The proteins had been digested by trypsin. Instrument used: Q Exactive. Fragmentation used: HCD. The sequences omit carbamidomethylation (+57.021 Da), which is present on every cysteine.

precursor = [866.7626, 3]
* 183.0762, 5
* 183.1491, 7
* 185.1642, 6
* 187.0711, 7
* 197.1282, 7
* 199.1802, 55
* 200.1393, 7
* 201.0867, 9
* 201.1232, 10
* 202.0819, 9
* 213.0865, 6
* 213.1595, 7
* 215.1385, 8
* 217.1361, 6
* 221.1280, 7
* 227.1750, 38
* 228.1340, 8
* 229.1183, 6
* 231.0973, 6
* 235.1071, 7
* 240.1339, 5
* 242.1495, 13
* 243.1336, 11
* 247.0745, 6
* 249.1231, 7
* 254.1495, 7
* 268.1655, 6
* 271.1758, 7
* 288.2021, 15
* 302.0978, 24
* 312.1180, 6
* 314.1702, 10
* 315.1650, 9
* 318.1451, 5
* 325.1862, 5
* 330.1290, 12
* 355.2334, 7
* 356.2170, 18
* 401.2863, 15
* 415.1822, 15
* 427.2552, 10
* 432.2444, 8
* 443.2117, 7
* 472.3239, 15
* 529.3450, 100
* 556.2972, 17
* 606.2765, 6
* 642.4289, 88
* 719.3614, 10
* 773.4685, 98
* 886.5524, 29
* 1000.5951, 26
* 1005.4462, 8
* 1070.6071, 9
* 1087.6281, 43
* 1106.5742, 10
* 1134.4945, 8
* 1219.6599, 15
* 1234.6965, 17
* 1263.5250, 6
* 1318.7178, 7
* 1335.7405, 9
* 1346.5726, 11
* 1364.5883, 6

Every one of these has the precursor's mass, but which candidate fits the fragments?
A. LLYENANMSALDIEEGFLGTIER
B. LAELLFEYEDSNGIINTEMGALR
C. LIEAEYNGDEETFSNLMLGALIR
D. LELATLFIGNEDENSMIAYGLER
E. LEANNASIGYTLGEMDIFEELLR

The peptide is LIEAEYNGDEETFSNLMLGALIR (C).

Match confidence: high, 99%
Interpreted peaks: [(183.08, "internal-EA-18"), (199.18, "a2"), (200.14, "internal-NL-28"), (201.09, "internal-EA"), (202.08, "internal-SN"), (213.09, "internal-ET-18"), (215.14, "internal-IE-28"), (221.13, "internal-TF-28"), (227.18, "b2"), (228.13, "internal-NL"), (231.10, "internal-ET"), (235.11, "internal-FS"), (242.15, "internal-LGA"), (243.13, "internal-IE"), (249.12, "internal-TF"), (271.18, "y2-17"), (288.20, "y2"), (302.10, "internal-GDE"), (312.12, "internal-EAE-18"), (314.17, "internal-IEA"), (315.17, "internal-SNL"), (330.13, "internal-EAE"), (355.23, "internal-LGAL"), (356.22, "b3"), (401.29, "y3"), (427.26, "b4"), (443.21, "internal-IEAE"), (472.32, "y4"), (529.35, "y5"), (556.30, "b5"), (642.43, "y6"), (719.36, "b6"), (773.47, "y7"), (886.55, "y8"), (1000.60, "y9"), (1005.45, "b9"), (1070.61, "y10-17"), (1087.63, "y10"), (1134.49, "b10"), (1234.70, "y11"), (1263.53, "b11"), (1318.72, "y12-17"), (1335.74, "y12"), (1346.57, "b12-18"), (1364.59, "b12")]